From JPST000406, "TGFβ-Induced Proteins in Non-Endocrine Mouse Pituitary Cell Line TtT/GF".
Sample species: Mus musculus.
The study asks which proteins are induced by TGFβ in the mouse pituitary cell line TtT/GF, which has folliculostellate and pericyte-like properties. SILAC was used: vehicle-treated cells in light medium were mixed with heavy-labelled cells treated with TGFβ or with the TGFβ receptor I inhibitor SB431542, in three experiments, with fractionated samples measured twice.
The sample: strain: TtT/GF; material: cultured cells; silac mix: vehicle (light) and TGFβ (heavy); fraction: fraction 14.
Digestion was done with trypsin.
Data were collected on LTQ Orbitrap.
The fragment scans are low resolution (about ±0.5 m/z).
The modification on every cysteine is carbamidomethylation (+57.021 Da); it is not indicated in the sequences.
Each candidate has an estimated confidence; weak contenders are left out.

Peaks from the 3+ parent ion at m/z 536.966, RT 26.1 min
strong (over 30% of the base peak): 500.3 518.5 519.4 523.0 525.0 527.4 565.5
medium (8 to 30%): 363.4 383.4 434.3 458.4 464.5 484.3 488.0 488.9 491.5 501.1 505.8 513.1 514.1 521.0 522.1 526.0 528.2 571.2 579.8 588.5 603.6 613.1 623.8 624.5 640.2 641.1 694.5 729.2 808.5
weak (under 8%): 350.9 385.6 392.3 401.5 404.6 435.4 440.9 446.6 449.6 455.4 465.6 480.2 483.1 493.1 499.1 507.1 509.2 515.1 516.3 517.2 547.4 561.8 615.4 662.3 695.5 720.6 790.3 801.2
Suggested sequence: K(+6)HLVESTNEMAPLK(+6)
Confidence in the match: 99%
Modifications: a heavy SILAC label on K1 and a heavy SILAC label on K14 | Molecular formula: C57[13C]12H117N19O22S | Theoretical neutral mass: 1607.8744 Da | Explained intensity: 27% | Bonds covered: 9 of 13 | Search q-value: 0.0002 | Source protein: UDP-glucose:glycoprotein glucosyltransferase 1 (Uggt1, Q6P5E4) | Protein's organism: Mus musculus | Precursor neutral mass: 1607.876 Da | Residues the ladder does not order: K1-L3, P12-K14
Assigned peaks:
y(3): 363.4
y(4): 434.3
y(5): 565.5
y(6): 694.5
y(7): 808.5
y(8)^2: 455.4
y(9)^2: 499.1
y(11)^2: 613.1
b(4): 484.3
b(8)^2: 458.4
b(9)^2: 523.0
b(10)^2: 588.5
b(11)^2: 623.8
b(13)^2 or y(13)-18^2: 729.2
y(4) 13C: 435.4
y(6) 13C: 695.5